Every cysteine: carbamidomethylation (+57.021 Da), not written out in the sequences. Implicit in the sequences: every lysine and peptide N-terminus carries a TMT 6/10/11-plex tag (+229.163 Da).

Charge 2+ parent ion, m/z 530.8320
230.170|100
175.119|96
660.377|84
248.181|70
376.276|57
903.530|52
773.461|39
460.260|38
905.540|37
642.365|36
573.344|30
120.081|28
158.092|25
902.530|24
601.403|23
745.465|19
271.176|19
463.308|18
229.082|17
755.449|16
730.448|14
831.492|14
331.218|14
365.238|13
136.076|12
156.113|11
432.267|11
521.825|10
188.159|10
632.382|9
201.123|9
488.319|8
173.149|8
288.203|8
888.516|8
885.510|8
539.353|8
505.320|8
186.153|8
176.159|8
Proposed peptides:
  TELSLLR	0.99
PTMs: only the fixed ones; Precursor mass error: +0.3 ppm; Explained intensity: 59%; Source protein: Transmembrane anterior posterior transformation protein 1 homolog (TAPT1, Q6NXT6); Location: 66-72; Measured neutral mass: 1059.649 Da; Residues the ladder does not order: none
Fragment ions: 158.092 y1-17, 175.119 y1, 201.123 int(LS), 230.170 cleaved tag, 271.176 y2-17, 288.203 y2, 331.218 b1, 432.267 a2, 460.260 b2, 488.319 y4, 521.825 precursor-18^2+, 573.344 b3, 601.403 y5, 632.382 a4, 642.365 b4-18, 660.377 b4, 730.448 y6, 745.465 a5, 755.449 b5-18, 773.461 b5

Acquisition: Sample from Homo sapiens. Experimental condition: material: lung tissue; clinical group: never-smoker lung adenocarcinoma without EGFR or ALK alteration; extract: tryptic peptides, high-pH reversed-phase fraction, global proteome; fraction: 1. Peptides were produced with trypsin as the protease. Fragmentation was carried out by HCD, with Q Exactive as the instrument.